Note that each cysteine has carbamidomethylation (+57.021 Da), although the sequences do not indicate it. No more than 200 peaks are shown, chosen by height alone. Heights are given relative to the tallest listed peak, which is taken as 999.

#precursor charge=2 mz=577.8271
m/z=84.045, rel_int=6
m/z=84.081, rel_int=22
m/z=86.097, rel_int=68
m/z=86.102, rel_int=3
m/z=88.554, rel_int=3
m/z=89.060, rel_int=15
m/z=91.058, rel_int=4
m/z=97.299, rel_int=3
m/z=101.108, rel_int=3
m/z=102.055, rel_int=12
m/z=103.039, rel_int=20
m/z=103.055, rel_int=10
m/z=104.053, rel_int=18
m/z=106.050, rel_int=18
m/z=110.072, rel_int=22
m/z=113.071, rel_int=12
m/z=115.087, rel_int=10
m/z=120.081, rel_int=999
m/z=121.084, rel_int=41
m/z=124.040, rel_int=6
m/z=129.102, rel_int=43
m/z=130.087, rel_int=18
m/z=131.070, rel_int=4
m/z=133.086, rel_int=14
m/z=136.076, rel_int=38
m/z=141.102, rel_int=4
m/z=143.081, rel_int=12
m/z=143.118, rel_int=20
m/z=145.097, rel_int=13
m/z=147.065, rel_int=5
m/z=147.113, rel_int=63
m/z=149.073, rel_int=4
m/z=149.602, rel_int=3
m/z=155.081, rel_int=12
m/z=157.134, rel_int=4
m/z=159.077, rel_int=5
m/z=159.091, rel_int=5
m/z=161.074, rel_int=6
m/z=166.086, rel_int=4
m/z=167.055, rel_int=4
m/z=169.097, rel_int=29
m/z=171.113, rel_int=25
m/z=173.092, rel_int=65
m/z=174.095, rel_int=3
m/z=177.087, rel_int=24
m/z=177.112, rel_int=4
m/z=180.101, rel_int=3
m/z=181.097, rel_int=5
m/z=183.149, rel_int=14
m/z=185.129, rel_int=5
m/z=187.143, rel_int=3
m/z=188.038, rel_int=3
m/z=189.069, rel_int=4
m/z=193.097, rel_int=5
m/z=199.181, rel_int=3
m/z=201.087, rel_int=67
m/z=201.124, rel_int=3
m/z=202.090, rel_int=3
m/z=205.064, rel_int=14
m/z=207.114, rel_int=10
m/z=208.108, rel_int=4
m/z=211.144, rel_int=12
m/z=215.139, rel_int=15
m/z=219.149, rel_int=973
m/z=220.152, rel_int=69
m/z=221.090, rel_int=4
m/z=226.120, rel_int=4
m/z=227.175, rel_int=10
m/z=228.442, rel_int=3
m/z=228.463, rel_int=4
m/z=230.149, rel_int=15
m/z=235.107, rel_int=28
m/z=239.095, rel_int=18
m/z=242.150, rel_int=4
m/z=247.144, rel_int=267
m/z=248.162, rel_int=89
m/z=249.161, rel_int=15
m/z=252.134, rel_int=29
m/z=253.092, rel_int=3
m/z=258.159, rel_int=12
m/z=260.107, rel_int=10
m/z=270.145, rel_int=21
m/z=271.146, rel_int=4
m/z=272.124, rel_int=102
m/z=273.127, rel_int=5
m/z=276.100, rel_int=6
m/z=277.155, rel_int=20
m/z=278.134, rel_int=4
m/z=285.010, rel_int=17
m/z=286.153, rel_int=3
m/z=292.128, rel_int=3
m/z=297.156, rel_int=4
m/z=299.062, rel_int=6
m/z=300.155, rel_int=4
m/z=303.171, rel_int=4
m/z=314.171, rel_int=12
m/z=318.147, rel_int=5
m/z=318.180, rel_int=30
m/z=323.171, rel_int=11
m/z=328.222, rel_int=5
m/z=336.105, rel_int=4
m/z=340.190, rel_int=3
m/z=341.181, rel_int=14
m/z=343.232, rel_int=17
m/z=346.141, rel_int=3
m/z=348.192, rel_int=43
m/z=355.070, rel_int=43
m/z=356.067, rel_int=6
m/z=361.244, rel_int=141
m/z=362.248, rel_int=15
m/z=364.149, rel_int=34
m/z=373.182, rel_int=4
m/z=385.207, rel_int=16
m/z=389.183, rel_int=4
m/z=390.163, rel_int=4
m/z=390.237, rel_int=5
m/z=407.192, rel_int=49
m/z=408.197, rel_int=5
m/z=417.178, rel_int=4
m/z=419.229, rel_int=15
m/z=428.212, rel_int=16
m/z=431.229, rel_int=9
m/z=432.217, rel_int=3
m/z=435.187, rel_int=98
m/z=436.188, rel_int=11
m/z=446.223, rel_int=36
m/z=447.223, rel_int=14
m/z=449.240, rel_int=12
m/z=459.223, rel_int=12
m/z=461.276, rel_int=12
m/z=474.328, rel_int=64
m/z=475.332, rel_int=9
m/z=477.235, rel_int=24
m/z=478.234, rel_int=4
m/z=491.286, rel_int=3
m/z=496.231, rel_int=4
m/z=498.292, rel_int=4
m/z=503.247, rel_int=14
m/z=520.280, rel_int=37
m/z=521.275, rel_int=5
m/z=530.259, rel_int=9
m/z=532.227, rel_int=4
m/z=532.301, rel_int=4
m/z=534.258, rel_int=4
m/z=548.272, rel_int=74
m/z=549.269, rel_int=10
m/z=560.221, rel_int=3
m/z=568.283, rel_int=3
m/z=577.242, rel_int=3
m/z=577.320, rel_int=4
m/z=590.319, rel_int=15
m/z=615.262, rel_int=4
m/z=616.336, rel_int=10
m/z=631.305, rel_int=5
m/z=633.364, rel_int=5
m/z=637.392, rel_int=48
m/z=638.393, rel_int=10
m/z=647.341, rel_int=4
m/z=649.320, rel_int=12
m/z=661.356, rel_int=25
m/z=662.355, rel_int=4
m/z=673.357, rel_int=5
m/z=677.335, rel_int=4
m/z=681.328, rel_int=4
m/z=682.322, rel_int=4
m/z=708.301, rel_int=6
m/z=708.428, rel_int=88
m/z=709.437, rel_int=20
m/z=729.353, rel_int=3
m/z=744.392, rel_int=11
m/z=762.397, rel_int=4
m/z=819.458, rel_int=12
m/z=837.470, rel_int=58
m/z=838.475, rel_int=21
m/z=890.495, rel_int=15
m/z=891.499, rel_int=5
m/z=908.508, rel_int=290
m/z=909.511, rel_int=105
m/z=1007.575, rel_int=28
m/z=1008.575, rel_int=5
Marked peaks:
ion	m/z
y(1)	147.113
y(2)	248.162
y(3)	361.244
y(4)	474.328
y(5)	637.392
y(6)	708.428
y(7)	837.470
y(8)	908.508
y(9)	1007.575
b(2)	247.144
b(3)	318.180
b(6)	681.328
y(1)-18	129.102
y(1)-17	130.087
y(2)-18	230.149
y(3)-18	343.232
y(7)-18	819.458
y(8)-18	890.495
a(2)	219.149
int(VA-28)	143.118
int(VA)	171.113
int(AE-28)	173.092
int(LT-28)	187.143
int(IL-28)	199.181
int(AE)	201.087
int(AY-28)	207.114
int(LT)	215.139
int(IL)	227.175
int(AY)	235.107
int(YI-28)	249.161
int(AEA)	272.124
int(YI)	277.155
int(VAE)	300.155
int(ILT)	328.222
int(EAY-18)	346.141
int(AYI)	348.192
int(EAY)	364.149
int(YIL)	390.237
int(AEAY)	435.187
int(AYIL)	461.276
int(EAYI)	477.235
int(YILT)	491.286
E-18 immonium	84.045
K-17 immonium	84.081
L/I immonium	86.097
K immonium	101.108
E immonium	102.055
F immonium	120.081
Y immonium	136.076
F immonium+i	121.084
int(AE-28)+i	174.095
int(AE)+i	202.090
a(2)+i	220.152
int(AEA)+i	273.127
y(3)+i	362.248
int(AEAY)+i	436.188
y(4)+i	475.332
int(EAYI)+i	478.234
y(5)+i	638.393
y(6)+i	709.437
y(7)+i	838.475
y(8)-18+i	891.499
y(8)+i	909.511
y(9)+i	1008.575
Peptide candidates:
#1 FVAEAYILTK (0.99)
Chemical formula: C56H87N11O15 | Calculated monoisotopic mass: 1153.6383 Da | Matched intensity: 79% | Bond coverage: 9 of 9 | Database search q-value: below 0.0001 | From protein: Elongation factor Tu (tufA, Q99QM0)

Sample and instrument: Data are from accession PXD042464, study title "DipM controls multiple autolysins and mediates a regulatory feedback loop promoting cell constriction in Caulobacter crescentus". This one is from Caulobacter vibrioides. Conditions of this sample: strain: NA1000 derivative; material: cells; extract: anti-FLAG co-immunoprecipitation after formaldehyde crosslinking. Enzymatic digestion was performed using trypsin. MS instrument: Q Exactive Plus | fragmentation: HCD.